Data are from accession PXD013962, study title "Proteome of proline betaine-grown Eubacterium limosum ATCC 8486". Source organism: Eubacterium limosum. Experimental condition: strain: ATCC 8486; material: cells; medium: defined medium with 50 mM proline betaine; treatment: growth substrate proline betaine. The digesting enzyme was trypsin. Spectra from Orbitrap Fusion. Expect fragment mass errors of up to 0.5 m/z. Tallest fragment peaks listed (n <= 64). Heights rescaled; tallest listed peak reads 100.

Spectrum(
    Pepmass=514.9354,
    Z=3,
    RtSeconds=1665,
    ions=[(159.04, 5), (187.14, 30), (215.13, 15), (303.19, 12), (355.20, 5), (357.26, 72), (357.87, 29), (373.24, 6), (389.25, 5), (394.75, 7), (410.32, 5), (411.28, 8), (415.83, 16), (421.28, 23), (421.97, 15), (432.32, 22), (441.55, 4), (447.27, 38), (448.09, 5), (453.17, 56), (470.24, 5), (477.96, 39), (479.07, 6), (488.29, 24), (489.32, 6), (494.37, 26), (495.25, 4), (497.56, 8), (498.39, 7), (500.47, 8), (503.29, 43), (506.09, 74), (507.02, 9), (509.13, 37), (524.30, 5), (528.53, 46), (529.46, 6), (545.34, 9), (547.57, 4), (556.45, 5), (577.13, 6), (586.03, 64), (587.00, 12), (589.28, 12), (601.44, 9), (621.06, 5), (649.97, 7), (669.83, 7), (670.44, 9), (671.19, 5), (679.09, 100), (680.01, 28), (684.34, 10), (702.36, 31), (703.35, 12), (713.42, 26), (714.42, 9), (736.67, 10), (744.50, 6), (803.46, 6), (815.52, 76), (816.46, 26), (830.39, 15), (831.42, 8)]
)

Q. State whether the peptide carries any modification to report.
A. No, none.

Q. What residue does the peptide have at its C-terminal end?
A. R (arginine).

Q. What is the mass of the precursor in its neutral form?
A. 1541.784 Da, where the mass equals 3 times (m/z − 1.00728).

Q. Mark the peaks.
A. [(679.09, "y12^2"), (357.26, "y7^2"), (586.03, "y11^2"), (453.17, "y12^3"), (528.53, "y10^2"), (477.96, "y9^2"), (509.13, "precursor-18^3"), (702.36, "b6"), (187.14, "b2"), (713.42, "y7"), (488.29, "b4"), (421.28, "y8^2"), (432.32, "y4"), (415.83, "b7^2"), (830.39, "b7"), (215.13, "y2-17"), (703.35, "b6 M+1"), (589.28, "b5"), (303.19, "y3"), (736.67, "y13^2"), (684.34, "b6-18"), (545.34, "y5"), (714.42, "y7 M+1"), (831.42, "b7 M+1"), (373.24, "b3"), (489.32, "b4 M+1"), (621.06, "b11^2"), (355.20, "b3-18"), (470.24, "b4-18"), (556.45, "b10^2")]

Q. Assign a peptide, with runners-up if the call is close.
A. ADWDTLKPALEAGR
Confidence: firm